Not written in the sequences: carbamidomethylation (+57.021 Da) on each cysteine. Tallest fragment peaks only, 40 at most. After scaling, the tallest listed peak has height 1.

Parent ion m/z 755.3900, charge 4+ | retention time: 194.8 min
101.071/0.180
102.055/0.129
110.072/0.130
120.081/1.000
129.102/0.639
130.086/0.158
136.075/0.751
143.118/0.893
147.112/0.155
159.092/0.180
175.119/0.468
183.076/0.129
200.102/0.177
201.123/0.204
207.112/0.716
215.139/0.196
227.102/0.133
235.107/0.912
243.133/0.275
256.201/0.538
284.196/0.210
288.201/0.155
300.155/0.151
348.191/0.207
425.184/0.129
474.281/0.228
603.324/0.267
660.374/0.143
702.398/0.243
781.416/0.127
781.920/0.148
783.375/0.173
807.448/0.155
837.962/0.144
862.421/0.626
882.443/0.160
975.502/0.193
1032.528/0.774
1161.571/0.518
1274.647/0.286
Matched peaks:
mz,ion
235.107,b_3-NH3^2+
143.118,a_1
1032.528,y_8
136.075,immonium Y
862.421,y_6
1161.571,y_9
175.119,y_1
1274.647,y_10
243.133,internal LE
603.324,y_4
702.398,y_5
474.281,y_3
348.191,internal AYL
215.139,internal LE-CO
975.502,y_7
159.092,immonium W
101.071,immonium Q
288.201,y_2
300.155,internal LEG
102.055,immonium E
Ranked matches:
1) [Acetyl]-KWEAAREAEQLRAYLEGLCVEWLR: fairly confident
Formula: C135H208N38O39S; Precursor error: +4.2 ppm; Backbone bonds with an ion: 10 of 23; Measured neutral mass: 3017.531 Da

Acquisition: Sampled organism(s): Homo sapiens. Recorded for this sample: material: peripheral blood mononuclear cells; treatment: inflammatory stimulation plus dexamethasone; extract: cytoplasmic proteins. Fragmentation was carried out by HCD.